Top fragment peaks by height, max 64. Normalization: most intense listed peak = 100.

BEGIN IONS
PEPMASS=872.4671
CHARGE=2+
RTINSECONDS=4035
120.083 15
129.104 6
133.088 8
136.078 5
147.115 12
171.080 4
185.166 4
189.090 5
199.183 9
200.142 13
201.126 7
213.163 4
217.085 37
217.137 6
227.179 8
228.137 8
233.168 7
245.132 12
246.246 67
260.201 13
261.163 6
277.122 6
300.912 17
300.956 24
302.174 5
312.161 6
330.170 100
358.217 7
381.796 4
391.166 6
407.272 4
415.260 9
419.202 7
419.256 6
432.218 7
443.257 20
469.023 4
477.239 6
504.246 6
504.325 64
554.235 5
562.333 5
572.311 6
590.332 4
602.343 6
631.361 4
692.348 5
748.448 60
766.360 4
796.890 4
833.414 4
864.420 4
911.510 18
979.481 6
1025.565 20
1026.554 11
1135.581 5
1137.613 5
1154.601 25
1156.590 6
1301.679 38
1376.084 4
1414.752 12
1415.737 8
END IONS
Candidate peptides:
1. TDLLFENYPFPFLK | firm
Calculated monoisotopic mass: 1742.8920 Da | Mass error: +15.9 ppm | Intensity explained: 68% | Cleavages seen: 11 of 13 | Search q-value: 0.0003 | Protein match: Cellulose biosynthesis cyclic di-GMP-binding regulatory protein BcsB (RAK27_11115, A0AAW9K010) | Residues: 458-471 | Species: Carnobacterium maltaromaticum | Precursor neutral mass: 1742.920 Da | Order not shown by the fragments: T1-D2, P9-F10
Annotated peaks:
147.115 → y1
260.201 → y2
407.272 → y3
504.325 → y4
748.448 → y6
911.510 → y7
1025.565 → y8
1154.601 → y9
1301.679 → y10
1414.752 → y11
217.085 → b2
330.170 → b3
443.257 → b4
590.332 → b5
833.414 → b7
129.104 → y1-H2O
312.161 → b3-H2O
572.311 → b5-H2O
189.090 → a2
302.174 → a3
415.260 → a4
562.333 → a5
199.183 → int. LL-CO
217.137 → int. PF-CO
227.179 → int. LL
233.168 → int. LF-CO
245.132 → int. PF
261.163 → int. LF
277.122 → int. FE
358.217 → int. PFL
391.166 → int. FEN
554.235 → int. FENY
602.343 → int. PFPFL
120.083 → Imm-F
136.078 → Imm-Y

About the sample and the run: Conditions of this sample: material: bacterial cells; medium: meat simulation medium; time: exponential growth phase. The proteins were cleaved with trypsin. Spectra from Q Exactive HF-X, fragmentation method HCD.